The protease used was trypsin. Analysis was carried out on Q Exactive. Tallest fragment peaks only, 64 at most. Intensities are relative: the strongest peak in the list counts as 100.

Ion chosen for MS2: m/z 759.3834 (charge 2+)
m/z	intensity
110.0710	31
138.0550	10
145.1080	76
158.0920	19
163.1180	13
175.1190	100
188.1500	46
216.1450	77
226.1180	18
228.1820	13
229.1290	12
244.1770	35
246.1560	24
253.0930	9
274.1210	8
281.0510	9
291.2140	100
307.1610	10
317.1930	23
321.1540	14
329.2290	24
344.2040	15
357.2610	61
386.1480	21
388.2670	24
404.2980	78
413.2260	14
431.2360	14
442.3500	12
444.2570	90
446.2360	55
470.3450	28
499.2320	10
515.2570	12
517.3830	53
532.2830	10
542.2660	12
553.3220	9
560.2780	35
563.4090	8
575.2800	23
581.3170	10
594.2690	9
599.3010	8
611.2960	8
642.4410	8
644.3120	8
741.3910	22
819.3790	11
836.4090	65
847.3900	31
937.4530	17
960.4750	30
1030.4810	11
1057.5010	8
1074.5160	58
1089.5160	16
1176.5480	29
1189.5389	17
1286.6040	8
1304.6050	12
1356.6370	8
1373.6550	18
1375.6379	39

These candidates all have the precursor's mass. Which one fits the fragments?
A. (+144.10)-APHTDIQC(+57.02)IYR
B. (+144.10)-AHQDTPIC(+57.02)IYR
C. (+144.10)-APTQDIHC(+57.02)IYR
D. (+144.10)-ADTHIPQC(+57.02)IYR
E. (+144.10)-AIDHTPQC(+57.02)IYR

Final answer: E, (+144.10)-AIDHTPQC(+57.02)IYR. A count of matched b and y ions gives 3 for A, 3 for B, 3 for C, 4 for D and 10 for E.

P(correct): 0.99
Matched peaks:
mz,ion
110.07,Imm-H
145.11,whole tag
158.09,y1-NH3
175.12,y1
188.15,a1
216.15,b1
321.15,y2-NH3
329.23,b2
386.15,internal PQC(+57.02)
444.26,b3
499.23,internal PQC(+57.02)I
553.32,a4
581.32,b4
594.27,y4-NH3
611.30,y4
819.38,y6-NH3
836.41,y6
937.45,y7
1057.50,y8-NH3
1074.52,y8
1189.54,y9